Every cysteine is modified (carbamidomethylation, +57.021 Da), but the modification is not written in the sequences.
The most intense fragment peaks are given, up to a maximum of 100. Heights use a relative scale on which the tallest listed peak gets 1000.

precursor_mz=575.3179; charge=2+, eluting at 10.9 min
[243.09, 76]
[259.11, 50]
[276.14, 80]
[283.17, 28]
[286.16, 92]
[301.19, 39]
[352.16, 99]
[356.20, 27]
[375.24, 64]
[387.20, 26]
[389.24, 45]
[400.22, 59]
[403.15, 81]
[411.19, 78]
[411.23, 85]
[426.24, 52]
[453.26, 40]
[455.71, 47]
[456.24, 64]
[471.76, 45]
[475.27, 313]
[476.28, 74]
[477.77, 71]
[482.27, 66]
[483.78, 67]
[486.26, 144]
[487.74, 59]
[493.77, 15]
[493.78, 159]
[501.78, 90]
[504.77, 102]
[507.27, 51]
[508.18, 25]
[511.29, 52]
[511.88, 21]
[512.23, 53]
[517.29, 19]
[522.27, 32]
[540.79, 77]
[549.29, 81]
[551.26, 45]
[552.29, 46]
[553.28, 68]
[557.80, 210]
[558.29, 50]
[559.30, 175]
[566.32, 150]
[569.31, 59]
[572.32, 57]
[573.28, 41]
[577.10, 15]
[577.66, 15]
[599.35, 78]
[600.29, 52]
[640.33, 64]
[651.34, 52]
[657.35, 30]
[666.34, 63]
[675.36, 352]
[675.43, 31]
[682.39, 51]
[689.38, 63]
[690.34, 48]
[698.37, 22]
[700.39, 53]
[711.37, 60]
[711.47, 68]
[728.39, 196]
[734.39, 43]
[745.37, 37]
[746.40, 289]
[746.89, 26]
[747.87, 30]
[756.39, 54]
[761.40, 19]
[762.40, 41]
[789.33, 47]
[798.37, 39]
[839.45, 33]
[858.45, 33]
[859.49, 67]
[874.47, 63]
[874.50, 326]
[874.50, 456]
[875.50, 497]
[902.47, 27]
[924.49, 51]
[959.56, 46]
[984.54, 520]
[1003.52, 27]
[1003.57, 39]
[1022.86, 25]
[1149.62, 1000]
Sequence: FQKATGQLEK
Estimated confidence: 99%
Modified residues: none
Mass error: +2.0 ppm
Species: Brucella abortus
Residues the ladder does not order: T5-G6
Fragment ions: 389.24 [y3], 517.29 [y4], 675.36 [y6], 746.40 [y7], 874.50 [y8], 501.78 [y9 2+], 276.14 [b2], 475.27 [b4], 761.40 [b7], 874.47 [b8], 1003.52 [b9], 657.35 [y6-H2O], 728.39 [y7-H2O], 984.54 [y9-H2O], 259.11 [b2-NH3], 387.20 [b3-NH3], 566.32 [p-H2O 2+], 1149.62 [p], 301.19 [KAT internal], 400.22 [TGQL internal], 875.50 [y8 isotope]

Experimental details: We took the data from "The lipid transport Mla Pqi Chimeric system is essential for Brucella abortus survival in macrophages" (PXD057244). Organism(s): Brucella abortus. Proteolysis: trypsin. The instrument was timsTOF Pro.